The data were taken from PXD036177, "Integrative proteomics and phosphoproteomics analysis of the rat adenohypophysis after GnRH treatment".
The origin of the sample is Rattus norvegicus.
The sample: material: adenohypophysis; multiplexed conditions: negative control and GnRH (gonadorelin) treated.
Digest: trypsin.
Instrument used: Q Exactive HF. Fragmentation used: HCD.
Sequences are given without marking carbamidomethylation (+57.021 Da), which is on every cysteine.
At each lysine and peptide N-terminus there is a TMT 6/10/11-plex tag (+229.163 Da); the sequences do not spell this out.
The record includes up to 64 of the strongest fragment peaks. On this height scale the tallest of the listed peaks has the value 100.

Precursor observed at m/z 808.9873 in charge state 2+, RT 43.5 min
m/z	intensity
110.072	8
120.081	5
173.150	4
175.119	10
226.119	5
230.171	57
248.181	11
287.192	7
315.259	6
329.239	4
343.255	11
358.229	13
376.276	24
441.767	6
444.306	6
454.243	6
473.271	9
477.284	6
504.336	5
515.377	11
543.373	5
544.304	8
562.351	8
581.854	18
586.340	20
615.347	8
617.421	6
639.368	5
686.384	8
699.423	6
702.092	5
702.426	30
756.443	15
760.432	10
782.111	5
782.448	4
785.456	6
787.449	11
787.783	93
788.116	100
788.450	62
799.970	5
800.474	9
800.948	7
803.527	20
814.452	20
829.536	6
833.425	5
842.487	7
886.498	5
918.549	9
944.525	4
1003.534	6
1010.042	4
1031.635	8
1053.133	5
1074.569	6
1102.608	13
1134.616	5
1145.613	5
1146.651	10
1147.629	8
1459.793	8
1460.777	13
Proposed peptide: QIDLN[Deamidated]SVLQK - confident, 99%
Share of listed intensity explained: 25%
Backbone bonds with an ion: 8 of 9
Precursor neutral mass: 1615.960 Da
Fragment matches:
230.17 tag ion
358.23 b1
376.28 y1
504.34 y2
586.34 b3
617.42 y3
699.42 b4
799.97 precursor-18^2+
800.47 precursor-17^2+
803.53 y5
814.45 b5
918.55 y6
1031.64 y7
1146.65 y8